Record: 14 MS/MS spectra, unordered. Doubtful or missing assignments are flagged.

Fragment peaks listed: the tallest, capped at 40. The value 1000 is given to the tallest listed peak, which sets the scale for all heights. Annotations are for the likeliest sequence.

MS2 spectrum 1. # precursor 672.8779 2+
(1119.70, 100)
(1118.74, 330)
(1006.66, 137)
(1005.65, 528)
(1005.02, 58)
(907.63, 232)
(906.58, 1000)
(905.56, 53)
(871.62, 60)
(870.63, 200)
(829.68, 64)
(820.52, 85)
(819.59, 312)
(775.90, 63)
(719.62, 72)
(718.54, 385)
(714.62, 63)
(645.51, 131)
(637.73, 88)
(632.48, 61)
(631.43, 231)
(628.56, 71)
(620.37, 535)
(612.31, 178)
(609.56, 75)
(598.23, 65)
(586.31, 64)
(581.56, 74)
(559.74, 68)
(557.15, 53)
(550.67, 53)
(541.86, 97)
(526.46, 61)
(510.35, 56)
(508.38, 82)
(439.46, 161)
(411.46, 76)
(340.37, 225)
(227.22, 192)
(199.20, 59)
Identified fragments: y5 = 631.43 | y6 = 718.54 | y7 = 819.59 | y8 = 906.58 | y9 = 1005.65 | y10 = 1118.74 | b2 = 227.22 | b3 = 340.37 | b4 = 439.46 | b5 = 526.46 | b7 = 714.62 | b5-H2O = 508.38 | b6-H2O = 609.56 | a2 = 199.20 | a4 = 411.46 | y5 isotope = 632.48 | y6 isotope = 719.62 | y7 isotope = 820.52 | y8 isotope = 907.63 | y9 isotope = 1006.66 | y10 isotope = 1119.70
What it could be: {"LLIVSTSPYSEK[Label:13C(6)15N(2)]": "very strong"}
Chemical formula: C55[13C]6H101N11[15N]2O20
Protein match: RuvB-like 2 (Ruvbl2, Q9WTM5)
Position in protein: 354-365
Neutral mass: 1343.741 Da

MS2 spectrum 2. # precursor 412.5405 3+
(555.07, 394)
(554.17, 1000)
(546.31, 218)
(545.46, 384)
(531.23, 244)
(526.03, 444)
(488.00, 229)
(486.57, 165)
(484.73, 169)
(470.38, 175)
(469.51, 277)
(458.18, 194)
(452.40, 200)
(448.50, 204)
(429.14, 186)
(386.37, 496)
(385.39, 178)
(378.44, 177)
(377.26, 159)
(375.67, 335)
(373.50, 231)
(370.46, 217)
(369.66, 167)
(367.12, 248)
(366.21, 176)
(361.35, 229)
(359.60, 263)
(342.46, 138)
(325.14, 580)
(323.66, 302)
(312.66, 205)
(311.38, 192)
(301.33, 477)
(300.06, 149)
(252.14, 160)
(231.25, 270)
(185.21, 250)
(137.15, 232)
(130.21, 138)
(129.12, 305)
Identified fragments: y4 = 526.03 | y8++ = 554.17 | b8++ = 545.46 | y1-H2O = 129.12 | b3-H2O = 377.26 | a3 = 367.12
What it could be: {"KHEWEAH[Carbamidomethyl]NK": "very weak", "KH[Carbamidomethyl]EWEAHNK": "very weak", "KHEWE[Carbamidomethyl]AHNK": "very weak", "KHE[Carbamidomethyl]WEAHNK": "very weak"}
Neutral mass: 1234.600 Da

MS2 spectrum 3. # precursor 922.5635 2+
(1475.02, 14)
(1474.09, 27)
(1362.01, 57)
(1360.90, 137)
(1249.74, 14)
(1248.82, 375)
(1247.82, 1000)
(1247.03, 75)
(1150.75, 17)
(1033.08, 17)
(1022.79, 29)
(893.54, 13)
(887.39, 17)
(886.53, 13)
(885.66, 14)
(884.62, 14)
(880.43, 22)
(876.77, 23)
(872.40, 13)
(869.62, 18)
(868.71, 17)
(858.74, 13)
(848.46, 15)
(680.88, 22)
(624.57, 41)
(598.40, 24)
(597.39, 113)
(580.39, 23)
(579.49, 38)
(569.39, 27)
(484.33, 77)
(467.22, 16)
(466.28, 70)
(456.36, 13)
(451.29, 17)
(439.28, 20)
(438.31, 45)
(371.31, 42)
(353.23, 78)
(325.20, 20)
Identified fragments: y9 = 1022.79 | y11 = 1247.82 | y11++ = 624.57 | y12 = 1360.90 | y12++ = 680.88 | y13 = 1474.09 | b3 = 371.31 | b4 = 484.33 | b5 = 597.39 | b3-H2O = 353.23 | b4-H2O = 466.28 | b5-H2O = 579.49 | a5 = 569.39 | b5 isotope = 598.40 | y11 isotope = 1248.82 | y12 isotope = 1362.01 | y13 isotope = 1475.02
What it could be: {"EQLIIPQVPLFNILAK[Label:13C(6)15N(2)]": "strong"}
Chemical formula: C82[13C]6H146N18[15N]2O22
Protein match: Ubiquitin carboxyl-terminal hydrolase 39 (Usp39, Q3TIX9)
Position in protein: 405-420
Neutral mass: 1843.112 Da

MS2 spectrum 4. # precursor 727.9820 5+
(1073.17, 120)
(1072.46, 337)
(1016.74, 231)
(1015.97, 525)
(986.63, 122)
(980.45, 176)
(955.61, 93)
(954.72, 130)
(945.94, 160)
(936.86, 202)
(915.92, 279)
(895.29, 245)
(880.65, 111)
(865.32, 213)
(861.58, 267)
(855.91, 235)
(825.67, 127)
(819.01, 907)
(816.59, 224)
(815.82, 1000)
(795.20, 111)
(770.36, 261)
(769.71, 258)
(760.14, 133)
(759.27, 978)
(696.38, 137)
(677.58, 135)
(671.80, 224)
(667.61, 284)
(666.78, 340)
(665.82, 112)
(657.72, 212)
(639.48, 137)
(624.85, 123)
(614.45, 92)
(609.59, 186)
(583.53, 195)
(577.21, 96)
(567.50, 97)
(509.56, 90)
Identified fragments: y5 = 639.48 | y7 = 880.65 | y11++ = 666.78 | y13++ = 759.27 | y14++ = 815.82 | y15++ = 865.32 | y15+++ = 577.21 | y16++ = 915.92 | y18++ = 1015.97 | y18+++ = 677.58 | y19++ = 1072.46 | y20+++ = 769.71 | b5 = 567.50 | b6 = 696.38 | b11++ = 665.82 | b16++ = 954.72
What it could be: {"K[Label:13C(6)15N(2)]DTLTEEETQFYIAETVLAIDSIHQLGFIHR[Label:13C(6)15N(4)]": "very strong"}
Chemical formula: C151[13C]12H253N35[15N]6O52
Protein match: Serine/threonine-protein kinase 38 (Stk38, Q91VJ4)
Position in protein: 181-211
Neutral mass: 3634.874 Da

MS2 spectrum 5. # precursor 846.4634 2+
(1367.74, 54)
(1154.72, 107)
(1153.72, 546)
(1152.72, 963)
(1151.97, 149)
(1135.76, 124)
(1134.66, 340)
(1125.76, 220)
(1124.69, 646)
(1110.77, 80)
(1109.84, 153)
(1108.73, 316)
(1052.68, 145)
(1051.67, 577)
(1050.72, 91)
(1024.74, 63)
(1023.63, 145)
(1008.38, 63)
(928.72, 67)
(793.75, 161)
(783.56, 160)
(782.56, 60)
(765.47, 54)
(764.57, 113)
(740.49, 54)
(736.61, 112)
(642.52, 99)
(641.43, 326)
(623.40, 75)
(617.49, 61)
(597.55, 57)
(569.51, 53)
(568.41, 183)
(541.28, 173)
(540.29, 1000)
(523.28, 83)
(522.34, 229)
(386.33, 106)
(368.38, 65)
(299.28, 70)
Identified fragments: y3 = 299.28 | y4 = 386.33 | y6 = 540.29 | y7 = 641.43 | y8 = 740.49 | y10 = 928.72 | y12 = 1124.69 | b5 = 568.41 | b7 = 764.57 | b10 = 1051.67 | b11 = 1152.72 | y4-H2O = 368.38 | y6-H2O = 522.34 | y7-H2O = 623.40 | b11-H2O = 1134.66 | a7 = 736.61 | a10 = 1023.63 | y6-H2O isotope = 523.28 | y6 isotope = 541.28 | b5 isotope = 569.51 | y7 isotope = 642.52 | b7 isotope = 765.47 | b10 isotope = 1052.68 | y12 isotope = 1125.76 | b11-H2O isotope = 1135.76 | b11 isotope = 1153.72
What it could be: {"SSQVR[Label:13C(6)15N(4)]PVSTVTPGSSGK[Label:13C(6)15N(2)]": "strong"}
Chemical formula: C57[13C]12H120N16[15N]6O26
Protein match: Treacle protein (Tcof1, O08784)
Position in protein: 443-459
Neutral mass: 1690.912 Da

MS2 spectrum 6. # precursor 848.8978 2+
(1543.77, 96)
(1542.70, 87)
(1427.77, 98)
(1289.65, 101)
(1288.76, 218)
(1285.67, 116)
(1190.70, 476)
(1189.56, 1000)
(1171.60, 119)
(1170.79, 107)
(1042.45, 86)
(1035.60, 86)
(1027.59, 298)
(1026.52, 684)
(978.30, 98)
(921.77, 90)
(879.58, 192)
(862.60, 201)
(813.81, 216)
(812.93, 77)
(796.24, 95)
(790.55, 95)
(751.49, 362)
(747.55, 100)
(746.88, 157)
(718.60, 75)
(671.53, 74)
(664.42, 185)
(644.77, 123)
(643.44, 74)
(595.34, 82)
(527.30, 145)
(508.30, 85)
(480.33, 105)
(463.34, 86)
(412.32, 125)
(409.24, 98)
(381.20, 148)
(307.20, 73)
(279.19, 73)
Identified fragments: y4 = 412.32 | y5 = 527.30 | y6 = 664.42 | y7 = 751.49 | y8 = 879.58 | y9 = 1026.52 | y10 = 1189.56 | y10++ = 595.34 | y11 = 1288.76 | y11++ = 644.77 | y12++ = 718.60 | y13++ = 746.88 | b4 = 409.24 | b5 = 508.30 | b6 = 671.53 | b11 = 1285.67 | b13 = 1427.77 | b14 = 1542.70 | y10-H2O = 1171.60 | a4 = 381.20 | a5 = 480.33 | a6 = 643.44 | y9 isotope = 1027.59 | y10 isotope = 1190.70 | y11 isotope = 1289.65 | b14 isotope = 1543.77
What it could be: {"GFGFVYFQSHDAADK[Label:13C(6)15N(2)]": "very strong"}
Chemical formula: C73[13C]6H105N17[15N]2O23
Protein match: Heterogeneous nuclear ribonucleoprotein A0 (Hnrnpa0, Q9CX86)
Position in protein: 140-154
Neutral mass: 1695.781 Da

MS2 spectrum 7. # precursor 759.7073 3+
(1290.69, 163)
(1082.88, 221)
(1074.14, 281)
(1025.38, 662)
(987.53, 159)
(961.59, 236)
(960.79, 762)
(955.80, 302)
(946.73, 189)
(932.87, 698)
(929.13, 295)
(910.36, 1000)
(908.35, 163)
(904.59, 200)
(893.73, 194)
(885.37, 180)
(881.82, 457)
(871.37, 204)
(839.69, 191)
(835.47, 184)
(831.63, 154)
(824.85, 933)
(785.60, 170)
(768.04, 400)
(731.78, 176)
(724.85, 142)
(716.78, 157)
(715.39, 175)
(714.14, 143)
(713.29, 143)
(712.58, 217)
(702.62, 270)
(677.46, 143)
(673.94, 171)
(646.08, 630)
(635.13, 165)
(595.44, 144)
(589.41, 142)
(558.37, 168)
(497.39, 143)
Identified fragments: y11 = 1290.69 | y11++ = 646.08 | y12++ = 702.62 | y13++ = 768.04 | y14++ = 824.85 | y15++ = 881.82 | y16++ = 910.36 | y17++ = 960.79 | y18++ = 1025.38 | y19++ = 1082.88 | b9 = 987.53 | b16-H2O++ = 871.37 | a7 = 715.39
What it could be: {"LDETGNLMISEGH[Carbamidomethyl]FASETIR": "weak", "LDETGNLMISEGHFASE[Carbamidomethyl]TIR": "very weak"}
Neutral mass: 2276.100 Da

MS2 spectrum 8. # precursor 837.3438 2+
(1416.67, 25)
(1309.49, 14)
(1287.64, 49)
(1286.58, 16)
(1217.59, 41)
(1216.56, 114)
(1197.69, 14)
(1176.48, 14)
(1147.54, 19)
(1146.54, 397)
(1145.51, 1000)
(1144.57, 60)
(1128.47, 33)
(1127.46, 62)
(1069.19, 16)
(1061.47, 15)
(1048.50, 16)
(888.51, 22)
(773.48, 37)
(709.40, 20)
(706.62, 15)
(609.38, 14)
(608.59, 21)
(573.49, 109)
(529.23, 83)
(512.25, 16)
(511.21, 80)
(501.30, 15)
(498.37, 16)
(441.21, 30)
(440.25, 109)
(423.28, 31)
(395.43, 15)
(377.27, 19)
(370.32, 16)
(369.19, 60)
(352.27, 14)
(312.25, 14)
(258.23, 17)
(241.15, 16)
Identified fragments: y5 = 498.37 | y7 = 773.48 | y8 = 888.51 | y10 = 1145.51 | y10++ = 573.49 | y11 = 1216.56 | y12 = 1287.64 | y13 = 1416.67 | b2 = 258.23 | b5 = 529.23 | b9 = 1061.47 | b10 = 1176.48 | y4-H2O = 423.28 | y10-H2O = 1127.46 | b2-NH3 = 241.15 | b3-H2O = 369.19 | b4-H2O = 440.25 | b5-H2O = 511.21 | y10 isotope = 1146.54 | y11 isotope = 1217.59
What it could be: {"EQEAAPC[Carbamidomethyl]DC[Carbamidomethyl]DGGTQK[Label:13C(6)15N(2)]": "very strong"}
Chemical formula: C57[13C]6H100N18[15N]2O29S2
Protein match: Methylcytosine dioxygenase TET1 (Tet1, Q3URK3)
Position in protein: 1365-1379
Neutral mass: 1672.673 Da

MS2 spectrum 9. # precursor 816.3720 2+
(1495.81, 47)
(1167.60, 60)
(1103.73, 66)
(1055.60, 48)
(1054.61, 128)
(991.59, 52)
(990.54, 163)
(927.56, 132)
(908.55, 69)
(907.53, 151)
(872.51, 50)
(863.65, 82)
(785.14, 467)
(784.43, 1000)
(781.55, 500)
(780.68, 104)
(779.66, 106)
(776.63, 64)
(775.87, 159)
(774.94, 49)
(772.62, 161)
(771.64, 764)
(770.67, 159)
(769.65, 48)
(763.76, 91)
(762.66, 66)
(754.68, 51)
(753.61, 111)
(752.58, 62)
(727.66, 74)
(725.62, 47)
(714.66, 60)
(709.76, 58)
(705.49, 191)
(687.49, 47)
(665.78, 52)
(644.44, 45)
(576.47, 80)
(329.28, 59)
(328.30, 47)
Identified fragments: y4 = 576.47 | y5 = 705.49 | y7 = 907.53 | y8 = 1054.61 | y9 = 1167.60 | y12 = 1495.81 | b6 = 725.62 | b8 = 927.56 | y5-H2O = 687.49 | y7 isotope = 908.55 | y8 isotope = 1055.60
What it could be: {"K[Label:13C(6)15N(2)]AEQLM[Oxidation]SDENC[Carbamidomethyl]FK[Label:13C(6)15N(2)]": "strong"}
Chemical formula: C54[13C]12H106N14[15N]4O25S2
Protein match: Paired amphipathic helix protein Sin3a (Sin3a, Q60520)
Position in protein: 1054-1066
Neutral mass: 1630.729 Da

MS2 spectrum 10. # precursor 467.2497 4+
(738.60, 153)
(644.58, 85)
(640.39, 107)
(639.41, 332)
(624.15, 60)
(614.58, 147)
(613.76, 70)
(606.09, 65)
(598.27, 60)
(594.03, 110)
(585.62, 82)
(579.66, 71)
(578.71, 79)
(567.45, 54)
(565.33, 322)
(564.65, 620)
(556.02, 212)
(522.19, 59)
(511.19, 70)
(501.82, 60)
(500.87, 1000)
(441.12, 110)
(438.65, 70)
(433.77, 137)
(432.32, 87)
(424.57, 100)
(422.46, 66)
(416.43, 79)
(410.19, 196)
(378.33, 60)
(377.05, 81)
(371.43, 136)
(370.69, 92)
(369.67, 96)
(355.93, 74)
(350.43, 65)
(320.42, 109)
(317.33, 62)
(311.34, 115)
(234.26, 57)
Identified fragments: y4 = 585.62 | y9++ = 500.87 | y10++ = 564.65 | y10+++ = 377.05 | y11++ = 614.58 | b5 = 511.19 | b6 = 639.41 | b6++ = 320.42 | b7 = 738.60 | b7++ = 369.67 | b8++ = 433.77 | y4-H2O = 567.45 | b2-H2O = 234.26 | b4 or y11+++ = 410.19 | b6 isotope = 640.39
What it could be: {"DK[Label:13C(6)15N(2)]GTTQVQGGTAEHR[Label:13C(6)15N(4)]PR[Label:13C(6)15N(4)]": "strong"}
Chemical formula: C56[13C]18H124N18[15N]10O27
Protein match: Protein TANC1 (Tanc1, Q0VGY8)
Position in protein: 1700-1716
Neutral mass: 1864.970 Da

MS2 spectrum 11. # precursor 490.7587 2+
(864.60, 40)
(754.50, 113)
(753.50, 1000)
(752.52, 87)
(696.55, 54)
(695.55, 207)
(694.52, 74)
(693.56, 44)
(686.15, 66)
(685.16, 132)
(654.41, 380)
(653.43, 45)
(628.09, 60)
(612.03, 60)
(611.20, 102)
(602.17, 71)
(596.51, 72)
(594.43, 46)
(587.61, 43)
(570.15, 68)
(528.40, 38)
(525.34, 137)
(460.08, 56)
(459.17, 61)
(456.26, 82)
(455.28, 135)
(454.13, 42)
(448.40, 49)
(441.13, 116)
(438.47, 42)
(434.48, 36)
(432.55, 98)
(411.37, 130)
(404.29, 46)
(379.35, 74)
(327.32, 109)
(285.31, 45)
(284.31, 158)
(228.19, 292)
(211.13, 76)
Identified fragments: y3 = 411.37 | y4 = 525.34 | y5 = 654.41 | y6 = 753.50 | b2 = 228.19 | b3 = 327.32 | b2-NH3 = 211.13 | y6 isotope = 754.50
What it could be: {"VQVENPER[Label:13C(6)15N(4)]": "very strong"}
Chemical formula: C34[13C]6H67N9[15N]4O15
Protein match: E3 ubiquitin-protein ligase TRIM35 (Trim35, Q8C006)
Position in protein: 331-338
Neutral mass: 979.503 Da

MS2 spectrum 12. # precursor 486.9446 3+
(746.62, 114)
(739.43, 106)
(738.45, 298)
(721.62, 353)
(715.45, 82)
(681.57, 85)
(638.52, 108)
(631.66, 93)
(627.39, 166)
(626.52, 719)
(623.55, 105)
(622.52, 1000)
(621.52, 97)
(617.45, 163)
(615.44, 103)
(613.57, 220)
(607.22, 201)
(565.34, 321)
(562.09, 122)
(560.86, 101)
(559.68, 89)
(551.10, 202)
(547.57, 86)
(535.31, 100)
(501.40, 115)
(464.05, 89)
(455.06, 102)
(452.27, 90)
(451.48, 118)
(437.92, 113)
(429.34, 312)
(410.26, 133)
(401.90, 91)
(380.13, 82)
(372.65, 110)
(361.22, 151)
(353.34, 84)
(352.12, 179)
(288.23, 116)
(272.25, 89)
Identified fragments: y4 = 535.31 | y5 = 622.52 | y6 = 721.62 | y11++ = 626.52 | b7 = 738.45 | y5 isotope = 623.55 | b7 isotope = 739.43
What it could be: {"AK[Label:13C(6)15N(2)]DEQSAVSMLK[Label:13C(6)15N(2)]K[Label:13C(6)15N(2)]": "weak"}
Neutral mass: 1457.812 Da

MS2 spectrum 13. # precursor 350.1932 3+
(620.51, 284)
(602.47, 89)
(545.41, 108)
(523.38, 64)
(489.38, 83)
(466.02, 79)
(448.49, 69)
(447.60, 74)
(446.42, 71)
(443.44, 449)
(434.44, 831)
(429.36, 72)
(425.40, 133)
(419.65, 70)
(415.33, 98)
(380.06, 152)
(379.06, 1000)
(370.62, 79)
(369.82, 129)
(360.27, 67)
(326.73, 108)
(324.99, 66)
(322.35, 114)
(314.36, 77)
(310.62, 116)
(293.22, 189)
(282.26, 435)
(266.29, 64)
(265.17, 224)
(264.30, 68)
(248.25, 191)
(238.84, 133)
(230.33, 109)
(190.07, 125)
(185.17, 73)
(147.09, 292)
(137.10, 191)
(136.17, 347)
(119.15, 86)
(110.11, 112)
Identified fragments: y1 = 185.17 | y2 = 282.26 | y5 = 523.38 | y6 = 620.51 | y6++ = 310.62 | y7++ = 379.06 | y8++ = 443.44 | b2 = 293.22 | b3 = 429.36 | y8-H2O++ = 434.44 | b6-H2O++ = 326.73 | a2 or y2-NH3 = 265.17 | Imm-Y = 136.17
What it could be: {"YEK[Label:13C(6)15N(2)]PGSPPR[Label:13C(6)15N(4)]": "very strong"}
Chemical formula: C34[13C]12H71N7[15N]6O14
Protein match: Fibronectin (Fn1, P11276)
Position in protein: 2027-2035
Neutral mass: 1047.558 Da

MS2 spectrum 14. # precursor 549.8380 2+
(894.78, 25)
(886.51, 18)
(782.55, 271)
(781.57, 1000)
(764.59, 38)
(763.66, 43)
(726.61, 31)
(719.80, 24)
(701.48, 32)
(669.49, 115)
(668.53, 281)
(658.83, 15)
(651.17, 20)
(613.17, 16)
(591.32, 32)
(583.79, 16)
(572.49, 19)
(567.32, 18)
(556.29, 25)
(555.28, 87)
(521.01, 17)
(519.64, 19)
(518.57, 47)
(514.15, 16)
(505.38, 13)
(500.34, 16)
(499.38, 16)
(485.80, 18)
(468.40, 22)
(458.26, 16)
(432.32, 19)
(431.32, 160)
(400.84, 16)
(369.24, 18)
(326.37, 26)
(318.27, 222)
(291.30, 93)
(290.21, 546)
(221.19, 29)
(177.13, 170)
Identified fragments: y5 = 668.53 | y6 = 781.57 | a3 = 290.21 | b3 or y2 = 318.27 | y3 or b4 = 431.32 | y5 isotope = 669.49 | y6 isotope = 782.55
What it could be: {"MSVLK[Label:13C(6)15N(2)]TIYK[Label:13C(6)15N(2)]": "moderate"}
Neutral mass: 1097.661 Da

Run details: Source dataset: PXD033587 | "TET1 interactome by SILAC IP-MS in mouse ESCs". In terms of species, the sample is from Mus musculus. The study asks whether TET1 has catalytic activity-independent functions at bivalent genes in mouse embryonic stem cells by mapping its protein interactome. FLAG-tagged TET1 immunoprecipitates were compared with empty-vector immunoprecipitates by SILAC, in two label-swapped biological replicates. Conditions of this sample: material: embryonic stem cells; silac mix: empty vector IP (light) vs Tet1 FLAG IP (heavy). Proteolytic enzyme: trypsin. The instrument in this experiment was LTQ Orbitrap Velos; ions were fragmented by CID. Expect fragment mass errors of up to 0.5 m/z.